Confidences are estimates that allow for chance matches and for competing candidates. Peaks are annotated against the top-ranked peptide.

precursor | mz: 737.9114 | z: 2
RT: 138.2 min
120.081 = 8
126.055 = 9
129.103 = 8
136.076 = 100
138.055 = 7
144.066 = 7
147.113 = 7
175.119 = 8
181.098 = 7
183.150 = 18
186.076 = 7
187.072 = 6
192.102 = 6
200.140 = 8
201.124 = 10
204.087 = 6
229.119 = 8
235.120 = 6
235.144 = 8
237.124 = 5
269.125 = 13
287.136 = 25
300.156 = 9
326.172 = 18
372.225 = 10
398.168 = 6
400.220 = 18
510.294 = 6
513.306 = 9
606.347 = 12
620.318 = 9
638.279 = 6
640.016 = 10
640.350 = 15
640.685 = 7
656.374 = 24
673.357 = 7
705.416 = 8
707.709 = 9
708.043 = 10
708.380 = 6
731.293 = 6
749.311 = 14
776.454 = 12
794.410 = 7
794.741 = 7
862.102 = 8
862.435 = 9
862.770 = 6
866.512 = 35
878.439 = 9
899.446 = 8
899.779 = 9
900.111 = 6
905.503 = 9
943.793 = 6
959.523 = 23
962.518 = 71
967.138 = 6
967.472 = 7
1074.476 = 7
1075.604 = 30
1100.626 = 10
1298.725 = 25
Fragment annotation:
147.113,y1 +K
606.347,y6
705.416,y7 +V
776.454,y8 +A
905.503,y9 +E
962.518,y10 +G
1075.604,y11 +L
287.136,b3 +ATN
400.220,b4 +L
513.306,b5 +L
129.103,y1-H2O
269.125,b3-H2O
372.225,a4
300.156,LGE internal
Candidate sequences:
1) ATNLLGEAVSTASIK (near certain)
Formula: C63H111N17O23 | Error: +3.0 ppm | Matched intensity: 30% | Backbone bonds with an ion: 8 of 14 | Neutral mass: 1473.808 Da

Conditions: The analysed material came from Bombyx mori. Recorded for this sample: extract: HILIC glycopeptide enrichment, trypsin in-solution digest. Digestion of the proteins employed trypsin. Setup: Q Exactive HF, HCD.